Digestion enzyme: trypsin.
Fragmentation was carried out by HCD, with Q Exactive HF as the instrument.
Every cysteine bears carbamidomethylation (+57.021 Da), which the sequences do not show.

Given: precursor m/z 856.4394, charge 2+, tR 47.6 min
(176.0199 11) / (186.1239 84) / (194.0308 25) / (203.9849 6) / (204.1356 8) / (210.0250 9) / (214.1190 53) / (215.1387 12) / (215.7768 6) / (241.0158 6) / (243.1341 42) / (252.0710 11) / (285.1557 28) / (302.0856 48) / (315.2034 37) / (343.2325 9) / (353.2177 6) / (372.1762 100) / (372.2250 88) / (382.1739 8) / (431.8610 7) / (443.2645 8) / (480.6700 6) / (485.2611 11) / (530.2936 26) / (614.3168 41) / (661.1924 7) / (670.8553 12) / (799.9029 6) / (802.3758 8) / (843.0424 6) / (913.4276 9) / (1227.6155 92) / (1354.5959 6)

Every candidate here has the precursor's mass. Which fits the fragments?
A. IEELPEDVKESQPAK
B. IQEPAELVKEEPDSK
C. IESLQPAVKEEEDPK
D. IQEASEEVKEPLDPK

Option A.

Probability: 0.99
Fragment ions: 215.14 -> a2, 243.13 -> b2, 315.20 -> y3, 372.18 -> b3, 443.26 -> y4, 485.26 -> b4, 530.29 -> y5, 614.32 -> y11^2+, 670.86 -> y12^2+, 799.90 -> y14^2+, 1227.62 -> y11